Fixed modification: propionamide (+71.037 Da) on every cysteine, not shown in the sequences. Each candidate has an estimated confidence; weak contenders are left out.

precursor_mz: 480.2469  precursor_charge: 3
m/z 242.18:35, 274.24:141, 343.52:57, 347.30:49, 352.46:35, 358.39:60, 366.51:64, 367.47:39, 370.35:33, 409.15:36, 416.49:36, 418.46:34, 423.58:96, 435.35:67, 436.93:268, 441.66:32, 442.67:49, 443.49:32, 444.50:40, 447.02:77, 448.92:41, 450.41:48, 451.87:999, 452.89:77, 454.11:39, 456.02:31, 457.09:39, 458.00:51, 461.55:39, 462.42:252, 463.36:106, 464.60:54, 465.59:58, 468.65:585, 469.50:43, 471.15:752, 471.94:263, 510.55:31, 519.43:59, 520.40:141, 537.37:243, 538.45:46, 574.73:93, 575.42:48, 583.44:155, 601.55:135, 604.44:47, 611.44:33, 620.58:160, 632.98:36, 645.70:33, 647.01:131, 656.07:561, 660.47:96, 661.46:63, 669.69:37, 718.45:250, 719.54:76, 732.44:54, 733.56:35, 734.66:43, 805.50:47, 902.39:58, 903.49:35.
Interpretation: KATVHPSGEEEVR
Match confidence: 0.99
Intensity explained: 42%; Bond coverage: 6 of 12; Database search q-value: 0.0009; Order not shown by the fragments: T3-H5, G8-E11, V12-R13
Peak labels: y2 +VR (274.24), y6 (718.45), y7 +S (805.50), y8 +P (902.39), y8^2 (451.87), y11^2 +TVH (620.58), y12^2 +A (656.07), b5 (537.37), b11^2 (583.44), y12-18^2 (647.01), y9^2 or b5-17 (520.40), b11-18^2 or b11-17^2 (574.73), b5 iso1 (538.45), y6 iso1 (719.54), y8 iso1 (903.49)

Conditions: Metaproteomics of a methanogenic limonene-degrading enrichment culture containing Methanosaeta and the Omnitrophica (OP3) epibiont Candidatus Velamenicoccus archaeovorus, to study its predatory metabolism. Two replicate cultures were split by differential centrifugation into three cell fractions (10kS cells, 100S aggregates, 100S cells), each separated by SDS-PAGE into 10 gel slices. Digestion was done with trypsin. Which instrument and fragmentation? LTQ Orbitrap Velos and CID. Low-resolution MS/MS; allow 0.5 m/z on fragment masses.